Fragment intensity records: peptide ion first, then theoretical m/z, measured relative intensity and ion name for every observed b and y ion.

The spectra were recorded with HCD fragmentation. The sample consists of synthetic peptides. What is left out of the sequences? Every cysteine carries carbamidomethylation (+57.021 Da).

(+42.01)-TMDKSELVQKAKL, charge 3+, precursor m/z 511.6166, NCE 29
132.102	28	y1
260.197	22	y2
294.197	5	y5^2
331.234	24	y3
343.732	23	y6^2
390.133	5	b3
400.274	19	y7^2
459.329	34	y4
508.311	17	y9^2
572.358	28	y10^2
587.388	86	y5
605.260	6	b5
629.872	73	y11^2
637.326	16	b11^2
686.456	41	y6
695.392	100	y12^2
701.374	34	b12^2
734.303	71	b6
799.540	10	y7
847.387	56	b7
946.455	11	b8
1015.615	10	y9

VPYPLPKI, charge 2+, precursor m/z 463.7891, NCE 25
132.102	8	y1
197.128	26	b2
260.197	4	y2
284.197	6	y5^2
357.250	32	y3
360.192	14	b3
365.729	13	y6^2
398.242	2	b7^2
414.255	100	y7^2
457.245	2	b4
470.334	3	y4
567.386	80	y5
570.329	12	b5
667.381	2	b6
730.450	36	y6
795.476	6	b7
827.503	27	y7

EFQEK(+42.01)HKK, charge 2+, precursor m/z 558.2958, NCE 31
147.113	100	y1
275.208	24	y2
412.267	48	y3
493.775	45	y7^2
582.372	30	y4
711.415	82	y5
839.473	54	y6
969.479	23	b7

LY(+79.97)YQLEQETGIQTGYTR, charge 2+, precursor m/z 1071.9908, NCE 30
175.119	5	y1
276.167	13	y2
357.121	100	b2
496.251	18	y4
520.184	33	b3
597.299	31	y5
648.243	52	b4
725.358	44	y6
761.327	16	b5
838.442	5	y7
890.370	6	b6
895.463	41	y8
996.511	46	y9
1125.553	41	y10
1253.612	56	y11
1382.655	57	y12
1495.739	33	y13
1623.797	5	y14
1786.861	5	y15

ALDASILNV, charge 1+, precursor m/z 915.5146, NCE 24
185.128	1	b2
232.129	7	y2
300.155	9	b3
345.213	7	y3
371.193	15	b4
458.225	38	b5
458.297	12	y4
545.329	9	y5
571.309	100	b6
616.366	5	y6
684.393	73	b7
731.393	4	y7
798.436	32	b8